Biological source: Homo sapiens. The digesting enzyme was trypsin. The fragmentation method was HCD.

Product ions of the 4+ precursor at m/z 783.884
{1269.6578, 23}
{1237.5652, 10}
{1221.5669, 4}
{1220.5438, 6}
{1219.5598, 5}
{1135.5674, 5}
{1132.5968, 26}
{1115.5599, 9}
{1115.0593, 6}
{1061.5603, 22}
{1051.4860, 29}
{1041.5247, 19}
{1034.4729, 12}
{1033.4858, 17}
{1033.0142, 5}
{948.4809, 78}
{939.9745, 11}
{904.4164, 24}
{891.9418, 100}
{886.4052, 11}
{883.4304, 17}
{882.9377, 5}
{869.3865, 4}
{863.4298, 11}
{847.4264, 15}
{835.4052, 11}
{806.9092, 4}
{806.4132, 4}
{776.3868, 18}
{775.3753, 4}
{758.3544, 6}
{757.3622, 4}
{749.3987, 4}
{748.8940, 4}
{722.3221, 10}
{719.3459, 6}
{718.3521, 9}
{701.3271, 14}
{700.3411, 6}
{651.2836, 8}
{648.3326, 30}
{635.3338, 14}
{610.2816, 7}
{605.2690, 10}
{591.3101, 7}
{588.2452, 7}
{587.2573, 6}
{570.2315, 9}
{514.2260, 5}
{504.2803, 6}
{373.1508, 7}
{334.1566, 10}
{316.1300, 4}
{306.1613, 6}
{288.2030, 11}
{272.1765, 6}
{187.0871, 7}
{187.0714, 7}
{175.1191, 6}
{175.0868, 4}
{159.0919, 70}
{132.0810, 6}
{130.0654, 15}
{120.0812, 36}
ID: QGFGSQLGEFWLGNDNIHALTAQGSSELR (confidence 99%)
PTMs: none | Intensity explained: 85% | Source protein: Ficolin-1 (FCN1, O00602) | Position in protein: 177-205 | Protein's organism: Homo sapiens | Residues whose order the peaks leave open: Q1-Q6, N16-I17, S26-E27
Fragment matches:
- 891.9418: y17^2+
- 948.4809: y9
- 159.0919: W immonium
- 120.0812: F immonium
- 648.3326: y6
- 1051.4860: b10
- 1132.5968: y11
- 904.4164: b9
- 1269.6578: y12
- 1061.5603: y10
- 1041.5247: y19^2+
- 776.3868: y7
- 883.4304: y17-NH3^2+
- 847.4264: y8
- 635.3338: y12^2+
- 701.3271: b7-NH3
- 939.9745: y18-NH3^2+
- 863.4298: y16^2+
- 288.2030: y2
- 886.4052: b9-H2O
- 334.1566: internal FW
- 1237.5652: b11
- 605.2690: b6
- 1115.5599: y20^2+ 13C
- 718.3521: b7
- 373.1508: b4-NH3
- 187.0714: internal GE
- 591.3101: y5
- 588.2452: b6-NH3
- 758.3544: b8-NH3
- 306.1613: internal FW-CO
- 175.1191: y1
- 1220.5438: b11-NH3
- 587.2573: b6-H2O
- 1115.0593: y20^2+
- 504.2803: y4
- 700.3411: b7-H2O
- 1033.0142: y19-NH3^2+
- 882.9377: y17-H2O^2+
- 1219.5598: b11-H2O
- 749.3987: y14^2+ 13C
- 748.8940: y14^2+
- 806.9092: y15^2+ 13C
- 757.3622: b8-H2O
- 316.1300: b3-NH3
- 806.4132: y15^2+
- 775.3753: b8